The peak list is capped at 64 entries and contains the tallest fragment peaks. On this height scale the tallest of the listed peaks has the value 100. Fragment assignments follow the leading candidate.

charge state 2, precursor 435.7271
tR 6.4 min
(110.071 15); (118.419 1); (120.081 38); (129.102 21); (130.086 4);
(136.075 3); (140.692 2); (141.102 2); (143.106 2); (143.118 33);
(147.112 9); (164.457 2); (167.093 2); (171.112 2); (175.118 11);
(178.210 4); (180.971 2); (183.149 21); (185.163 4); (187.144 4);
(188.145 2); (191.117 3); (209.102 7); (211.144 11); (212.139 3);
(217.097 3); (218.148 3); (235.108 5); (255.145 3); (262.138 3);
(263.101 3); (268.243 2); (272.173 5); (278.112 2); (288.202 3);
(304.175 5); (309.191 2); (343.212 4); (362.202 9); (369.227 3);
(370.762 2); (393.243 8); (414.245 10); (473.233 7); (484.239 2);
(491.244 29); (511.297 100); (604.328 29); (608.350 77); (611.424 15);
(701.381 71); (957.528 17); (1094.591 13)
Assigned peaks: 511.297 y(5), 608.350 y(6), 120.081 imm. F, 175.118 y(1), 414.245 y(4), 235.108 a(2), 272.173 y(2), 343.212 y(3), 255.145 y(2)-NH3, 263.101 b(2)
Best hit: FDPPAAPR
Estimated probability: 0.99
Alternatives: n/a
Mods: none; Molecular formula: C40H59N11O11; Backbone bonds with an ion: 6 of 7; Measured neutral mass: 869.440 Da; Order taken from the database: F1-D2

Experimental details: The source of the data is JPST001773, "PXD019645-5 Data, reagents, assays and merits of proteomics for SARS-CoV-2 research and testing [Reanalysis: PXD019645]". The protease used was trypsin. The peptides were measured on Orbitrap Fusion Lumos.